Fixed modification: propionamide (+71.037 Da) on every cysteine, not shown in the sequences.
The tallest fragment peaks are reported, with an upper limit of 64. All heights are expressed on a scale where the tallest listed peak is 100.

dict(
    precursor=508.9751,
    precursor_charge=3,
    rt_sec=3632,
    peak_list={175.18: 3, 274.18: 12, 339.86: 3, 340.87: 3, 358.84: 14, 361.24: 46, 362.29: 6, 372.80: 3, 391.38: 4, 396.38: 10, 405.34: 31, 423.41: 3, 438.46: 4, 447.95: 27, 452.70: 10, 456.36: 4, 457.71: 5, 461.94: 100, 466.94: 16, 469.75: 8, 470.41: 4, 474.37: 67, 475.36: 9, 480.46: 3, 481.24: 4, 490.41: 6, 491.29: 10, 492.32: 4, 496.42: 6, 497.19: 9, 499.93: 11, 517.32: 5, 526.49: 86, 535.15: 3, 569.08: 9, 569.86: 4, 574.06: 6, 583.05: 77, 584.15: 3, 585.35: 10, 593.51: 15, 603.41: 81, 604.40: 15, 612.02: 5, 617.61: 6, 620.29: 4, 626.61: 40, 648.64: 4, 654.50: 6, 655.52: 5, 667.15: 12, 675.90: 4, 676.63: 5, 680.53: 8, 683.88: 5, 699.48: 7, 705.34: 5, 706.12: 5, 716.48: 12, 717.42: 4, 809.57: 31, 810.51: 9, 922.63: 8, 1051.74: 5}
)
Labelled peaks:
* 175.18 = y1
* 274.18 = y2
* 361.24 = y3
* 474.37 = y4
* 603.41 = y5
* 716.48 = y6
* 358.84 = y6(2+)
* 423.41 = y7(2+)
* 466.94 = y8(2+)
* 480.46 = b4
* 593.51 = b5
* 680.53 = b6
* 340.87 = b6(2+)
* 809.57 = b7
* 405.34 = b7(2+)
* 922.63 = b8
* 461.94 = b8(2+)
* 1051.74 = b9
* 526.49 = b9(2+)
* 583.05 = b10(2+)
* 626.61 = b11(2+)
* 675.90 = b12(2+)
* 456.36 = y4-18
* 585.35 = y5-18
* 699.48 = y6-17
* 396.38 = b7-18(2+)
* 667.15 = b12-18(2+)
* 362.29 = y3 M+1
* 475.36 = y4 M+1
* 604.40 = y5 M+1
* 717.42 = y6 M+1
* 810.51 = b7 M+1
Interpretation: LRLPISELELSVR
Confidence: almost certain, 99%
Modifications: none | Elemental formula: C68H121N19O20 | Calculated mass: 1523.9035 Da | Explained intensity: 79% | Bonds covered: 9 of 12 | Observed mass: 1523.903 Da | Order not fixed by the main ion series: L1-P4

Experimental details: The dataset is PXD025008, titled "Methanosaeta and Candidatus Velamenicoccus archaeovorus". The sample: run type: fraction series; organism: Methanosaeta and Candidatus Velamenicoccus archaeovorus (enrichment culture); material: cells; medium: methanogenic medium with limonene as carbon source; fraction: gel slice 10. Digestion was done with trypsin. The instrument was LTQ Orbitrap Velos, and the fragmentation method was CID. MS2 resolution: low (0.5 m/z tolerance).